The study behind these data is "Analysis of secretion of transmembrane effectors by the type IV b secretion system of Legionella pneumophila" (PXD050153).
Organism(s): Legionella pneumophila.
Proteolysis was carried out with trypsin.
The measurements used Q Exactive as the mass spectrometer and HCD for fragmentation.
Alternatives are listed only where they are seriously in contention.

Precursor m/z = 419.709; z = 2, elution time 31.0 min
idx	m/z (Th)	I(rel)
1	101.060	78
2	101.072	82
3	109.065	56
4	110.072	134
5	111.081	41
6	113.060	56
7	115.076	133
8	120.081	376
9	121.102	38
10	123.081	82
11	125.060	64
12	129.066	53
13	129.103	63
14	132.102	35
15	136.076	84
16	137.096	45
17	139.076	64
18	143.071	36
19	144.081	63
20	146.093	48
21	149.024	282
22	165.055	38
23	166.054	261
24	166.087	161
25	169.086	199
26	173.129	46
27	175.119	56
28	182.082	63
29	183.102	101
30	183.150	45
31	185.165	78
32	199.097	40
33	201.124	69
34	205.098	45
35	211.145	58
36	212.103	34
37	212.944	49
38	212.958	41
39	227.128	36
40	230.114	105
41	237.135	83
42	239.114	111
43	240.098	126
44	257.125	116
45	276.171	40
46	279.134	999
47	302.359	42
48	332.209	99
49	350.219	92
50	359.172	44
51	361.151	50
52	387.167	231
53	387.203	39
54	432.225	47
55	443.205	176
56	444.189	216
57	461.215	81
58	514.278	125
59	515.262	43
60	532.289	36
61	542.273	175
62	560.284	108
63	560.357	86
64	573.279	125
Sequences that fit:
1. QQFGVPY (95%)
Chemical formula: C40H55N9O11 | Monoisotopic mass: 837.4021 Da | Intensity explained: 46% | Observed mass: 837.403 Da | Cleavage: one end was not made by the enzyme
Peak assignments:
  101.072 a1+
  120.081 immonium F
  136.076 immonium Y
  182.082 y1+
  205.098 int FG
  239.114 b2-H2O+
  240.098 b2-NH3+
  257.125 b2+
  279.134 y2+
  387.167 b3-NH3+
  432.225 int QFGV
  443.205 b4-H2O+
  444.189 b4-NH3+
  461.215 b4+
  532.289 a5+
  542.273 b5-H2O+
  560.284 b5+